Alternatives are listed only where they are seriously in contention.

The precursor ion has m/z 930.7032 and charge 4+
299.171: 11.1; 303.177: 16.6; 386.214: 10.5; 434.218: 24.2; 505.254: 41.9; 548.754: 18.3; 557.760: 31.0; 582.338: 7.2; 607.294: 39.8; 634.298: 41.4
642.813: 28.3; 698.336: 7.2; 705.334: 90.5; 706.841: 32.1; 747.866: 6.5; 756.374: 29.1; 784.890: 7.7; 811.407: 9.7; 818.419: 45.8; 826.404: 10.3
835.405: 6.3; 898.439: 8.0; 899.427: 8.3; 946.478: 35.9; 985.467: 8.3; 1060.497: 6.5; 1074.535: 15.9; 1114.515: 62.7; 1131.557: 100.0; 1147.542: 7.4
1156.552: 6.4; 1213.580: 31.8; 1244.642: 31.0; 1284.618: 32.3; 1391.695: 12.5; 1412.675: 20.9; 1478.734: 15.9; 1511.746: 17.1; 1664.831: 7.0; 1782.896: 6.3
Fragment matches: 299.171 = internal VAQ; 303.177 = y2; 386.214 = b4; 434.218 = y3; 505.254 = y4; 548.754 = b11-H2O++; 557.760 = b11++; 582.338 = b6; 607.294 = b12++; 634.298 = y5; 642.813 = b13++; 705.334 = y6; 706.841 = b14++; 747.866 = b15-NH3++; 756.374 = b15++; 784.890 = b16++; 811.407 = b8; 818.419 = y7; 826.404 = b17-H2O++; 835.405 = b17++; 898.439 = b9; 946.478 = y8; 985.467 = b10; 1074.535 = y9; 1114.515 = b11; 1131.557 = y10; 1213.580 = b12; 1244.642 = y11; 1284.618 = b13; 1412.675 = b14; 1478.734 = y13; 1511.746 = b15; 1782.896 = b18
Best candidate: SAARPVNDSSEVAQVGTISAN[+0.9840]GESFIGQQIAEAMQR (0.90)
Monoisotopic mass: 3718.7857 Da
Matched intensity: 94%
Cleavages seen: 24 of 35
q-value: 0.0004
From protein: Chaperonin GroEL (groEL1, A1B877)
Position in protein: 133-168
Species: Paracoccus denitrificans

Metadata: This sample is of Paracoccus denitrificans SD1 origin. Experimental condition: material: cells. Digestion protease: trypsin. Spectra from Orbitrap Exploris 480, fragmentation method HCD.